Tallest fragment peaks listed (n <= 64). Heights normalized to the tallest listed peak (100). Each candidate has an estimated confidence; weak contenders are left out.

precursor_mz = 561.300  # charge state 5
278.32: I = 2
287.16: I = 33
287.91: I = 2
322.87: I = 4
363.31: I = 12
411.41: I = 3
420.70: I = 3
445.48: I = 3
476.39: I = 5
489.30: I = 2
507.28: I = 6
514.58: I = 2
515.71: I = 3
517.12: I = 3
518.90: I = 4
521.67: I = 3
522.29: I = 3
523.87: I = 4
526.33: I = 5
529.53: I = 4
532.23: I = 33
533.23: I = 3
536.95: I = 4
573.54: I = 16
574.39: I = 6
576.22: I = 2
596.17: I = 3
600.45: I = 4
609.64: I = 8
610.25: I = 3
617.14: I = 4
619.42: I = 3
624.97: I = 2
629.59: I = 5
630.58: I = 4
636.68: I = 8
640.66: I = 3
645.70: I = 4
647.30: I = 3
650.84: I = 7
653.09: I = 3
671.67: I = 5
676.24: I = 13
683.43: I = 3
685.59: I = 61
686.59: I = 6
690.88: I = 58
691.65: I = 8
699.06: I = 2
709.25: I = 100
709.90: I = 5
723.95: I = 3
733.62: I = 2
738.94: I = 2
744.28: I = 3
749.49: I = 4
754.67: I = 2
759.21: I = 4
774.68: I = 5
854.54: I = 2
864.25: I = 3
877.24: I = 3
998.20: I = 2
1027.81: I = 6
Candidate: no peptide assigned
Measured neutral mass: 2801.464 Da

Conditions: Species listed for the study: Mus musculus and Rattus norvegicus. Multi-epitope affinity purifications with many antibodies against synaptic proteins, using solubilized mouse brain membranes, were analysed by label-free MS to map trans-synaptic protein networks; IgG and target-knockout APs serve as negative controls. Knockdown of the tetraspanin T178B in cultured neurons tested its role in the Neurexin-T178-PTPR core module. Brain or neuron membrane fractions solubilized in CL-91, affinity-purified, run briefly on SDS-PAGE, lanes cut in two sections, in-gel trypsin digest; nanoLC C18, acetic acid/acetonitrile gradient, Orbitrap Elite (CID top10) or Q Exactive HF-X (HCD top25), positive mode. Protein digestion was performed with trypsin. The fragment scans are low resolution (about ±0.5 m/z).